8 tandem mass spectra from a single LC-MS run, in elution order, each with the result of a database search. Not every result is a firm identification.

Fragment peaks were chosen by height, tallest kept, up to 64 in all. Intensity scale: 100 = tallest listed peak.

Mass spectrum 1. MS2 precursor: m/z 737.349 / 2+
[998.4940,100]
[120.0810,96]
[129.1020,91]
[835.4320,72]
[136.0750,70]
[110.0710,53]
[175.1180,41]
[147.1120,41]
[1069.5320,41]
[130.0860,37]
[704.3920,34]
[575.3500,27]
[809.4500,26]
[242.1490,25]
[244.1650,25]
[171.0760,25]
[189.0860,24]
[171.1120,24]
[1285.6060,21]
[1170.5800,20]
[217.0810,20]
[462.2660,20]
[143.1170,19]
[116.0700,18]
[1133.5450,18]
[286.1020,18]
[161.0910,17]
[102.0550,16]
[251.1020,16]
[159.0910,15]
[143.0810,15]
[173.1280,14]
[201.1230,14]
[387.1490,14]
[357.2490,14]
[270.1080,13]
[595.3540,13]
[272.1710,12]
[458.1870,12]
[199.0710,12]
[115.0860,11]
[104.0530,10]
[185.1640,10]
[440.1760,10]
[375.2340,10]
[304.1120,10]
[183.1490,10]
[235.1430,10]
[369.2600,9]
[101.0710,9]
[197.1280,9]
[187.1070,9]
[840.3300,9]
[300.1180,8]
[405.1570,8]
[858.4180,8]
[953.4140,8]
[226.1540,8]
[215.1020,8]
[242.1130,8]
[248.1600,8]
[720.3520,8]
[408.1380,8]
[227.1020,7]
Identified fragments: immonium E at 102.06 | immonium M at 104.05 | immonium Y at 136.08 | a2 at 161.09 | b2-18 at 171.08 | LS-28 internal at 173.13 | y1 at 175.12 | b2 at 189.09 | TD-18 internal at 199.07 | LS internal at 201.12 | TD internal at 217.08 | b3-18 at 286.10 | b3 at 304.11 | y3 at 375.23 | b4-18 at 387.15 | b4 at 405.16 | b5-18 at 458.19 | y4 at 462.27 | y5 at 575.35 | y6 at 704.39 | y7 at 835.43 | y8 at 998.49 | y9 at 1069.53 | y10 at 1170.58 | y11 at 1285.61
Top hit: STDTAYMELSSLR (secure)
Modifications: none | Monoisotopic mass: 1472.6817 Da | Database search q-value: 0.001 | Cleavage: one end was not made by the enzyme

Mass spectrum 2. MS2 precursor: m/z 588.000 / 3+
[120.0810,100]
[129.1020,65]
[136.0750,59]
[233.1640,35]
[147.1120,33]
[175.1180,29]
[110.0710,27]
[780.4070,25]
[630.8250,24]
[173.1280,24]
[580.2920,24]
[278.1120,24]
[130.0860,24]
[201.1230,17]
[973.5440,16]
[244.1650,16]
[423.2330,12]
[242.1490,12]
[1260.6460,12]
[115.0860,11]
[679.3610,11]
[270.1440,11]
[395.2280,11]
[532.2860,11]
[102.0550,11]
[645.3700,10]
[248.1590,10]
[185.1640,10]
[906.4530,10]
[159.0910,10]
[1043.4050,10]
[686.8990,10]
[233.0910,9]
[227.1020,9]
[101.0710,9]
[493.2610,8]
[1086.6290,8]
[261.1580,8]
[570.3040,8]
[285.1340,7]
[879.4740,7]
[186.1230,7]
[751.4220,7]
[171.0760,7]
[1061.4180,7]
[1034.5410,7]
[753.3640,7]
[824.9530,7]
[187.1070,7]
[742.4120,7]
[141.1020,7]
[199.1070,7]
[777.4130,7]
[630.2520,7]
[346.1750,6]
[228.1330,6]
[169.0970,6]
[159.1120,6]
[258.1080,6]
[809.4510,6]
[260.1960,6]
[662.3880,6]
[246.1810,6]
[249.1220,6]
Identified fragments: immonium Q at 101.07 | immonium E at 102.06 | immonium H at 110.07 | immonium F at 120.08 | y1-18 at 129.10 | y1-17 at 130.09 | y1 at 147.11 | a2 at 233.16 | y2 at 248.16 | b2 at 261.16 | y3 at 395.23 | y4 at 532.29 | y5 at 645.37 | y11^2 at 686.90 | y12-18^2 at 742.41 | y12^2 at 751.42 | y13^2 at 824.95 | y8 at 973.54 | y9 at 1086.63
Top hit: LFETK(cam)ITQVLHFTK (favoured)

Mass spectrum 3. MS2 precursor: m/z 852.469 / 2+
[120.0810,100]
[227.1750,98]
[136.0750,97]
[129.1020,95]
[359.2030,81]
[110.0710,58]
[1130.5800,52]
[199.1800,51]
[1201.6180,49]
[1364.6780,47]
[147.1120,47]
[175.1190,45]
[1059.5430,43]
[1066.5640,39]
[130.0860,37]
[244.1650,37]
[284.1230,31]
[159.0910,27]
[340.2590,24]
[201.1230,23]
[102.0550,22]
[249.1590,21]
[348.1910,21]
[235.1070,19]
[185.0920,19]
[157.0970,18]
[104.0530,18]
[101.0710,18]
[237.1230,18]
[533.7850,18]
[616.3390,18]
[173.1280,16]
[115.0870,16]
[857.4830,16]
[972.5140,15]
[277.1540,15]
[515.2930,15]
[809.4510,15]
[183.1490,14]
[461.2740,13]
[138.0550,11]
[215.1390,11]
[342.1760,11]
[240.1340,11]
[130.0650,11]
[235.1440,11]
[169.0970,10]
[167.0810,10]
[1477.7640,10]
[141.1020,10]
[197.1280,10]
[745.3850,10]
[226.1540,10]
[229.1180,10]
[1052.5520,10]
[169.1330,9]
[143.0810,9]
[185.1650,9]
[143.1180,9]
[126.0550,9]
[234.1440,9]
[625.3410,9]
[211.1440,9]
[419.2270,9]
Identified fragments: immonium Q at 101.07 | immonium Y at 136.08 | y1 at 175.12 | a2 at 199.18 | b2 at 227.18 | b3 at 340.26 | y3-17 at 342.18 | IYA internal at 348.19 | y3 at 359.20 | IYAA internal at 419.23 | LIYA internal at 461.27 | y5 at 515.29 | y9 at 972.51 | y10 at 1059.54 | y11 at 1130.58 | y12 at 1201.62 | y13 at 1364.68 | y14 at 1477.76
Top hit: LLIYAASTLQS(fo)GVPSR (uncertain); LLIYAAST(fo)LQSGVPSR (outside chance)

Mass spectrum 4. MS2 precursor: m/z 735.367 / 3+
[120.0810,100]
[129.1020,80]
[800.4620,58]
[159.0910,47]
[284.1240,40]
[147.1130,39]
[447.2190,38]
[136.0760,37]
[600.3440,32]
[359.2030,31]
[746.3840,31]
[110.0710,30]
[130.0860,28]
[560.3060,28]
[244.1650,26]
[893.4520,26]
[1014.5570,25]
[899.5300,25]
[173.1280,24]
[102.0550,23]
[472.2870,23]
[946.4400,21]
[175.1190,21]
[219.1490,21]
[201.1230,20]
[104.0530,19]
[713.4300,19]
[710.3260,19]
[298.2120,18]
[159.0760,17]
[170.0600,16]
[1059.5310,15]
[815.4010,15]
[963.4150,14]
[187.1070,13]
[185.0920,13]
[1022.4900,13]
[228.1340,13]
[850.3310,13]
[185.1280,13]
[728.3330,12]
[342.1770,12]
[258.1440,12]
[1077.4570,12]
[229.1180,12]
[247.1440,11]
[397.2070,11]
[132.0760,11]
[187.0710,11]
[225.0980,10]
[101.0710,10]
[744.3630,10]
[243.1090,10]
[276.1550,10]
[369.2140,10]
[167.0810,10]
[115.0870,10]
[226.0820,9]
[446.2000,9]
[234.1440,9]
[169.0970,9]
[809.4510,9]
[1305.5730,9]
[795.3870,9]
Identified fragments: immonium Q at 101.07 | immonium E at 102.06 | immonium H at 110.07 | a2 at 159.08 | y1 at 175.12 | b2 at 187.07 | y4-17^2 at 228.13 | b3 at 284.12 | y3-17 at 342.18 | y3 at 359.20 | y4 at 472.29 | y5 at 600.34 | y6 at 713.43 | y7 at 800.46 | b7 at 850.33 | y8 at 899.53 | b8 at 963.42 | y9 at 1014.56 | b9 at 1077.46 | b11 at 1305.57
Top hit: DAPDH(cam)QELNLDVSLQLPSR (uncertain); DAPDHQE(cam)LNLDVSLQLPSR (outside chance); DAPD(cam)HQELNLDVSLQLPSR (outside chance)

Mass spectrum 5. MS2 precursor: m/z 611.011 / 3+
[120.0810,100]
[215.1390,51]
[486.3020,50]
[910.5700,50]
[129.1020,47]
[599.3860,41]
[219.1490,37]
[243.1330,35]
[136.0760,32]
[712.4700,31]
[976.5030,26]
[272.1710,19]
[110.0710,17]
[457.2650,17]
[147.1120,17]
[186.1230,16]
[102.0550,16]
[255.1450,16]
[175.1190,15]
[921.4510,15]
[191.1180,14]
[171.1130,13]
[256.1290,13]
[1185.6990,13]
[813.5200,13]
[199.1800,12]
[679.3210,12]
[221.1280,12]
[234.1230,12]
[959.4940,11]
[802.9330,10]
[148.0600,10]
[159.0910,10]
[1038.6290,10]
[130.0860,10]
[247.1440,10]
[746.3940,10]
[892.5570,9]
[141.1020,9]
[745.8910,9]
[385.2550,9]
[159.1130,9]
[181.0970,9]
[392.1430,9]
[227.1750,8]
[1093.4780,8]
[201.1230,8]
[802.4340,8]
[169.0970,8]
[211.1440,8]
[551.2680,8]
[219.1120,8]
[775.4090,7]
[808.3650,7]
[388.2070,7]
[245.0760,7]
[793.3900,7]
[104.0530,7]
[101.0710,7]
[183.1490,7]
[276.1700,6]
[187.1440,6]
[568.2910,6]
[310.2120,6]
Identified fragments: immonium Q at 101.07 | immonium E at 102.06 | immonium M at 104.05 | immonium F at 120.08 | y1 at 175.12 | LP-28 internal at 183.15 | LL-28 internal at 199.18 | LP internal at 211.14 | a2 at 215.14 | LL internal at 227.18 | b2 at 243.13 | y2-17 at 255.15 | y2 at 272.17 | y3 at 385.26 | y4 at 486.30 | b9-18^2 at 551.27 | y5 at 599.39 | y6 at 712.47 | b6 at 793.39 | y7 at 813.52 | y8-18 at 892.56 | y8 at 910.57 | b7 at 921.45 | y9 at 1038.63 | y10 at 1185.70
Top hit: LEMSK(cam)FQPTLLTLPR (favoured)

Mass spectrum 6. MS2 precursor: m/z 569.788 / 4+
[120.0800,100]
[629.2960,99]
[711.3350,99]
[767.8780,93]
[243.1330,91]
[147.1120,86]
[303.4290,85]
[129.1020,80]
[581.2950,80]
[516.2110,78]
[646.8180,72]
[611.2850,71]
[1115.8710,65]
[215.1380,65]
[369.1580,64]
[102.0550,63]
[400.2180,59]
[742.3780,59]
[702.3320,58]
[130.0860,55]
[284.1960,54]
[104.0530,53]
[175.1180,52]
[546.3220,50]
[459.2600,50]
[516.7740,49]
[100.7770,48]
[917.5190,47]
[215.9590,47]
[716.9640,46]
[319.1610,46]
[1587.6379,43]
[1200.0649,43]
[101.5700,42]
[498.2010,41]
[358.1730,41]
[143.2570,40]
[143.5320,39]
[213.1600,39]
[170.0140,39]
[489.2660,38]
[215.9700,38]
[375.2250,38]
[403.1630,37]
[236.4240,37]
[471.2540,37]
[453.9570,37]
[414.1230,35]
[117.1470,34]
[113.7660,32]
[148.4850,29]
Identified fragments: immonium E at 102.06 | immonium M at 104.05 | y1-18 at 129.10 | y1-17 at 130.09 | y1 at 147.11 | EL-28 internal at 215.14 | EL internal at 243.13 | K(cam)GD internal at 358.17 | b4-18 at 369.16 | GDKV internal at 400.22 | y7^2 at 459.26 | b5-18 at 498.20 | b5 at 516.21 | y8^2 at 516.77 | y5 at 546.32 | y9^2 at 581.30 | b6-18 at 611.29 | b6 at 629.30 | y10^2 at 646.82 | y11-18^2 at 702.33 | y11^2 at 711.34 | b7 at 742.38 | y12^2 at 767.88 | y7 at 917.52
Top hit: MGPTELLIEMEDWK(cam)GDKVK (favoured)

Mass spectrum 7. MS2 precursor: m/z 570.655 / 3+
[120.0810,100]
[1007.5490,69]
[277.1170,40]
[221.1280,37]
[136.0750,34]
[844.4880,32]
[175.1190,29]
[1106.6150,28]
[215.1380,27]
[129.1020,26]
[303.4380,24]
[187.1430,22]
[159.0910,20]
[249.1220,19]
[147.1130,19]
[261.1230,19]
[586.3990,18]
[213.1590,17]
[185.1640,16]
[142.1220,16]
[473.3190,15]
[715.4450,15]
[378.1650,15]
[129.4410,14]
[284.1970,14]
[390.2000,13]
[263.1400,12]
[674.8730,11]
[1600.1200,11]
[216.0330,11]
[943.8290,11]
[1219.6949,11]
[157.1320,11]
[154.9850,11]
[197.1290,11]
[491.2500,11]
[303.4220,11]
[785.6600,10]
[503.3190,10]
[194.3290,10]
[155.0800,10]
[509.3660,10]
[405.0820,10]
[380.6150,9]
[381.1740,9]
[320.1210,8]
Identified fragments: immonium F at 120.08 | immonium Y at 136.08 | y1 at 175.12 | LV-28 internal at 185.16 | a2 at 187.14 | b2-18 at 197.13 | LV internal at 213.16 | b2 at 215.14 | TF-28 internal at 221.13 | TF internal at 249.12 | VY internal at 263.14 | FE internal at 277.12 | TFE internal at 378.17 | FEL internal at 390.20 | y3 at 473.32 | b4 at 491.25 | y4 at 586.40 | y10^2 at 674.87 | y5 at 715.45 | y6 at 844.49 | y7 at 1007.55 | y8 at 1106.62 | y9 at 1219.69
Top hit: ITFELVYEELLK(cam)R (favoured)

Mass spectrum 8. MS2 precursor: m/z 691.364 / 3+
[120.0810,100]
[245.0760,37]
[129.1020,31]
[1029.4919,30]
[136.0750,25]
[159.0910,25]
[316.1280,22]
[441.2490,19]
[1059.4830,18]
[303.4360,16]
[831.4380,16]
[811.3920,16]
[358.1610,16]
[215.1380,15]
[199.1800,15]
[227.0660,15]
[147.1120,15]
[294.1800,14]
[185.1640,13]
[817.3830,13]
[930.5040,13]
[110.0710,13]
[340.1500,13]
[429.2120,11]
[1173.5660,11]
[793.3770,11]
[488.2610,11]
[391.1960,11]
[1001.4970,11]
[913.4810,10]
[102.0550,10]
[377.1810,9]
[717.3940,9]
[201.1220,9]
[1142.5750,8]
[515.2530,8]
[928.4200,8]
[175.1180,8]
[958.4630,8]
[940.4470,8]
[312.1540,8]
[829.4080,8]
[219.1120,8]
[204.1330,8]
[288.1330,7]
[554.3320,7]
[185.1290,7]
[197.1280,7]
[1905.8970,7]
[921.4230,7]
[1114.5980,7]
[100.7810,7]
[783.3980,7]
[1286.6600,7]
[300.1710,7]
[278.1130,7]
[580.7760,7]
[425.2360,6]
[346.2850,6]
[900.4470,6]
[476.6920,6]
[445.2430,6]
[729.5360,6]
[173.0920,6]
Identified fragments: a1 at 102.06 | immonium F at 120.08 | y1-18 at 129.10 | immonium Y at 136.08 | y1 at 147.11 | AL internal at 185.13 | TV internal at 201.12 | a2 at 215.14 | FA internal at 219.11 | NY internal at 278.11 | y2 at 294.18 | b3-18 at 340.15 | b3 at 358.16 | VNY internal at 377.18 | NYI internal at 391.20 | y3 at 441.25 | b9^2 at 515.25 | y4 at 554.33 | y5 at 717.39 | a7 at 783.40 | b7-18 at 793.38 | b7 at 811.39 | y6 at 831.44 | y7-17 at 913.48 | y7 at 930.50 | b8-18 at 940.45 | b8 at 958.46 | a9 at 1001.50 | b9 at 1029.49 | b10 at 1142.58
Top hit: ELDRD(-h2o)TVFALVNYIFFK (outside chance); ELDRDT(-h2o)VFALVNYIFFK (outside chance); ELD(-h2o)RDTVFALVNYIFFK (outside chance); E(-h2o)LDRDTVFALVNYIFFK (outside chance)

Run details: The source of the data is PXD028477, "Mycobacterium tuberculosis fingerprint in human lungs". Species listed for the study: Homo sapiens and Mycobacterium tuberculosis H37Rv. Sample details: material: exhaled breath condensate; extract: total protein, trypsin digest. Enzyme: trypsin. Spectrometer: Q Exactive HF-X.